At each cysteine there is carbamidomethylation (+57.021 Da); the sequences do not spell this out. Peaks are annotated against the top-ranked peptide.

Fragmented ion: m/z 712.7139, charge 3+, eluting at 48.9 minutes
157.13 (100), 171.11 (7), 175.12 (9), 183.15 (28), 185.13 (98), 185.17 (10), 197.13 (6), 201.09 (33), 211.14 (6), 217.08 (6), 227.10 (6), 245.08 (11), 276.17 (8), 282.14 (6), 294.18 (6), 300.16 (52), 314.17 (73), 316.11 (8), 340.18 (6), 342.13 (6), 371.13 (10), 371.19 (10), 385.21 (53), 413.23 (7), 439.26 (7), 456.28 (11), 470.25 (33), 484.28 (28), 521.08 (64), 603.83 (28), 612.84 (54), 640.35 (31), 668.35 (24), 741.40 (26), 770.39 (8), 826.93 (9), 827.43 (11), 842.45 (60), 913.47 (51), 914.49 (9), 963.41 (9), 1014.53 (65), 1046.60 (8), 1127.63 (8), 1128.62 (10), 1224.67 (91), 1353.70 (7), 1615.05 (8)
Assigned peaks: 175.12 y1 +R | 276.17 y2 +T | 470.25 y4 +GH | 640.35 y6 +GI | 741.40 y7 +T | 842.45 y8 +T | 1014.53 y10 +TA | 1127.63 y11 +L | 1224.67 y12 +P | 612.84 y12++ | 1353.70 y13 +E | 770.39 y15++ +AD | 826.93 y16++ +L | 185.13 b2 +AL | 314.17 b3 +E | 385.21 b4 +A | 484.28 b5 +V | 603.83 y12-H2O++ | 668.35 y13-H2O++ | 157.13 a2 | 456.28 a5 | 171.11 internal-AV | 183.15 internal-PL-CO | 201.09 internal-EA | 211.14 internal-PL | 217.08 internal-DE-CO | 227.10 internal-EP | 245.08 internal-DE | 300.16 internal-EAV | 316.11 internal-ADE | 342.13 internal-DEP | 827.43 y16++ isotope | 1128.62 y11 isotope
Proposed sequence: ALEAVLADEPLTATTGIGHTR, almost certain
Modifications: none; Formula: C92H154N26O32; Error: -1.1 ppm; Share of listed intensity explained: 82%; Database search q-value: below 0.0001; Species: Caulobacter vibrioides; Neutral mass: 2135.120 Da

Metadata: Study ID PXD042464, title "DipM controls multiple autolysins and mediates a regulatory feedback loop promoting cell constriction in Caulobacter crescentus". The sample was obtained from Caulobacter vibrioides. Conditions of this sample: strain: NA1000 derivative; material: cells; extract: anti-FLAG co-immunoprecipitation after formaldehyde crosslinking. Protein cleavage by trypsin. Mass spectrometer Q Exactive Plus, fragmentation HCD.